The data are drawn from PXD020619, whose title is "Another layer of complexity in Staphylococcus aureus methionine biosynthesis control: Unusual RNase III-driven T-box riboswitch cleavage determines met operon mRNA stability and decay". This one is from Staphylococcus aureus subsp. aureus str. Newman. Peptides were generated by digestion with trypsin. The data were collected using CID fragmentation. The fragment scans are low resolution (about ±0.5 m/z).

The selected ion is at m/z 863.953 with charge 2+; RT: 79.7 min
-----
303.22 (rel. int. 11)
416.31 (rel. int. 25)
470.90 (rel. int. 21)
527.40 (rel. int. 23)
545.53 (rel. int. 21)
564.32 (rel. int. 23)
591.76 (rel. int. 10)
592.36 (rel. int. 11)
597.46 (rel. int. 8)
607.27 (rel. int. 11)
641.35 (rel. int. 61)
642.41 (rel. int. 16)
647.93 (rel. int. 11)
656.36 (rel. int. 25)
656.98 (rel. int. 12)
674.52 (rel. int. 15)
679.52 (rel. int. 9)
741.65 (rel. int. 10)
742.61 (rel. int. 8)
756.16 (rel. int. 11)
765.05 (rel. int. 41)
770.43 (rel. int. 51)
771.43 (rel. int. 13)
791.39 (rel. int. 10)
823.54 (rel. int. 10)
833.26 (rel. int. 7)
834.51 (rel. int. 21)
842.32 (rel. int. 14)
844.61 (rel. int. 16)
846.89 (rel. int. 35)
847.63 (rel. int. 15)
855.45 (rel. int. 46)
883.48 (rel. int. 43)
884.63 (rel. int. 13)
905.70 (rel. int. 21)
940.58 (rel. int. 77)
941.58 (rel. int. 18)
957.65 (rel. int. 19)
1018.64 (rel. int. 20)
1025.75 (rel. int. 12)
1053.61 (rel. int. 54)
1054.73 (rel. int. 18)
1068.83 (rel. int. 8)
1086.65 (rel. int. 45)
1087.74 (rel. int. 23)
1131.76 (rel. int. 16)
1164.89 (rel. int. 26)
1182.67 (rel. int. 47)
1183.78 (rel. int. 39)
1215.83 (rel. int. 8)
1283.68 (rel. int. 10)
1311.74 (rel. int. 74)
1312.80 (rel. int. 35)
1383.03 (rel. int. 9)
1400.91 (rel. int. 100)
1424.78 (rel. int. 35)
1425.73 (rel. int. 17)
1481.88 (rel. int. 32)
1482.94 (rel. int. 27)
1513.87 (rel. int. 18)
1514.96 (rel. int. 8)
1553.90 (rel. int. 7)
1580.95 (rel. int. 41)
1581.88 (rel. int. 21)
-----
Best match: (+57.02)-RPNTDELGLEELGVK (65%) or RPNTD(+57.02)ELGLEELGVK (10%) or something unlisted (25%)
Positional isomers that this scan does not fully resolve.
Interpreted peaks (best match): 303.22: y3, 416.31: y4, 545.53: y5, 674.52: y6, 844.61: y8, 957.65: y9, 1086.65: y10, 1513.87: y14, 641.35: b5, 770.43: b6, 883.48: b7, 940.58: b8, 1053.61: b9, 1182.67: b10, 1311.74: b11, 1424.78: b12, 1481.88: b13, 741.65: b13 2+, 1580.95: b14, 1283.68: a11, 527.40: y5-H2O or b9 2+, 656.36: b11 2+ or y6-H2O, 642.41: b5 iso1, 771.43: b6 iso1, 884.63: b7 iso1, 941.58: b8 iso1, 1054.73: b9 iso1, 1087.74: y10 iso1, 1183.78: b10 iso1, 1312.80: b11 iso1, 1425.73: b12 iso1, 1482.94: b13 iso1, 1514.96: y14 iso1, 1581.88: b14 iso1